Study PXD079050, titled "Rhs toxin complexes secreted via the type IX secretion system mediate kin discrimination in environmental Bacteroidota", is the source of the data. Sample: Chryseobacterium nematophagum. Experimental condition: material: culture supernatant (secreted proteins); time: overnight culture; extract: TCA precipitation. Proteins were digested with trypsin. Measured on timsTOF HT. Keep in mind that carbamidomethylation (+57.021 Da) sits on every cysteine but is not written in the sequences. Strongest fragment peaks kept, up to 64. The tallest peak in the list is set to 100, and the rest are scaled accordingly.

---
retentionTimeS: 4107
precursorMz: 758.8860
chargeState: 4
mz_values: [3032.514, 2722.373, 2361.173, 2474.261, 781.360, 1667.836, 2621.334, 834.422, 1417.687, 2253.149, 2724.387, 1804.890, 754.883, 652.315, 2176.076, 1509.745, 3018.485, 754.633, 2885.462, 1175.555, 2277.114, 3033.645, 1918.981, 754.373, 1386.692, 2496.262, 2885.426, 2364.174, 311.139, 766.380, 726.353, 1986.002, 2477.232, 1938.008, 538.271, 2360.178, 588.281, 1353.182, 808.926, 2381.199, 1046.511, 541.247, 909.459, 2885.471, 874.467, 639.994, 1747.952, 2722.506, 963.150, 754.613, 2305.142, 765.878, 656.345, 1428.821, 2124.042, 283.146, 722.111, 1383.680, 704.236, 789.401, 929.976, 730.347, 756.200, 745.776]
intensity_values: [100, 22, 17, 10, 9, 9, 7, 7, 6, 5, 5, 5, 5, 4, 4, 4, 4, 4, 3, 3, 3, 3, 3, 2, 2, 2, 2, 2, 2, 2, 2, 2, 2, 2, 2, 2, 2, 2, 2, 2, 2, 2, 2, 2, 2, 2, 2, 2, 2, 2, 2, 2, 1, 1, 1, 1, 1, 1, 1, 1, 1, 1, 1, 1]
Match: FYTFLGKEEIHHLIEEHKENPHER - 0.99
Modified residues: none | Chemical formula: C138H202N38O40 | Matched intensity: 79% | Species: Chryseobacterium nematophagum | Observed mass: 3031.515 Da | Order taken from the database: G6-K7, I14-E15, P21-R24
Annotation: y4 = 538.271, y5 = 652.315, y6 = 781.360, y7 = 909.459, y8 = 1046.511, y9 = 1175.555, y9²⁺ = 588.281, y11 = 1417.687, y12²⁺ = 765.878, y13 = 1667.836, y13²⁺ = 834.422, y14 = 1804.890, y15³⁺ = 639.994, y17 = 2176.076, y19 = 2361.173, y20 = 2474.261, y21 = 2621.334, y22 = 2722.373, y23 = 2885.426, y23⁴⁺ = 722.111, b2 = 311.139, b17 = 2124.042, b19 = 2381.199, y22-NH3²⁺ = 1353.182, b4-H2O = 541.247, b19-NH3 = 2364.174, b20-H2O = 2477.232, a2 = 283.146, precursor-H2O⁴⁺ = 754.373, precursor-NH3⁴⁺ = 754.633, precursor = 3032.514, precursor-NH3⁴⁺ isotope = 754.883, y12²⁺ isotope = 766.380